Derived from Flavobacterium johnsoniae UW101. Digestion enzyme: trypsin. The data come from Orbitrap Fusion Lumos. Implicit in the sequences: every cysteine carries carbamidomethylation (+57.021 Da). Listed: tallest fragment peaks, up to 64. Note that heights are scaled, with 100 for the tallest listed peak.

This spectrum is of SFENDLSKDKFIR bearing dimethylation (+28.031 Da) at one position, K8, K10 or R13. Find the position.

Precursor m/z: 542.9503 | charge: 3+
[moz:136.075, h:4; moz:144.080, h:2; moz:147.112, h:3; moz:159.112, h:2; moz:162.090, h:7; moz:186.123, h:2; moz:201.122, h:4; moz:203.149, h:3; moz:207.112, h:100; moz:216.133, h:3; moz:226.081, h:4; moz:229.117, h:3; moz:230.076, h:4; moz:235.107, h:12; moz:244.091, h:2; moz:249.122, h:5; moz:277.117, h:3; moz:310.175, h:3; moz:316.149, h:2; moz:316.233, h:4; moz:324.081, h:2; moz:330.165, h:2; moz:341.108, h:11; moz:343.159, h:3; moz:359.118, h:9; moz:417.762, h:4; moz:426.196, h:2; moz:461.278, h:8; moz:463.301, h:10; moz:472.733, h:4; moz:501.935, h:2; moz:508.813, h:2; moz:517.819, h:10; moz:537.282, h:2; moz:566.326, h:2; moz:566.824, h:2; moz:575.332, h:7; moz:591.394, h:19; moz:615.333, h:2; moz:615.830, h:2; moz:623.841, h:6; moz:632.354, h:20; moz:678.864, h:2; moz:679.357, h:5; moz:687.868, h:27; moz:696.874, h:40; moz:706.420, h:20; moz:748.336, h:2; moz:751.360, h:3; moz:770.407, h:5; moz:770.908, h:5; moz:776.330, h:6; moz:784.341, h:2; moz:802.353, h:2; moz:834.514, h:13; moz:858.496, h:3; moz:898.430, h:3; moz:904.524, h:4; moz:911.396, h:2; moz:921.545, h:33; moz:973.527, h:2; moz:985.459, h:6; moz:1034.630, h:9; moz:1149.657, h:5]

R13 bears the modification, and the peptide is SFENDLSKDKFIR(+28.03). The site that agrees with y1 at 203.149, y2 at 316.233 and y3 at 463.301 is R13 and not K10. What is seen for y3 at 463.301, y4 at 591.394 and y5 at 706.420 fits R13 and does not fit K8.

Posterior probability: 90%
Fragment matches: y1-NH3 at 186.12, internal-LS at 201.12, y1 at 203.15, a2 at 207.11, internal-SK at 216.13, internal-EN-H2O at 226.08, internal-DL at 229.12, internal-ND at 230.08, b2 at 235.11, internal-EN at 244.09, internal-FE-CO at 249.12, internal-FE at 277.12, internal-DLS at 316.15, y2 at 316.23, internal-END-H2O at 341.11, internal-NDL at 343.16, internal-END at 359.12, y6(2+) at 417.76, y7(2+) at 461.28, y3 at 463.30, y8-H2O(2+) at 508.81, y8(2+) at 517.82, y9-H2O(2+) at 566.33, y9-NH3(2+) at 566.82, y9(2+) at 575.33, y4 at 591.39, y10-NH3(2+) at 623.84, y10(2+) at 632.35, y11-H2O(2+) at 687.87, y11(2+) at 696.87, y5 at 706.42, y12(2+) at 770.41, y12(2+) isotope at 770.91, y6 at 834.51, y7-NH3 at 904.52, y7 at 921.55, y8 at 1034.63, y9 at 1149.66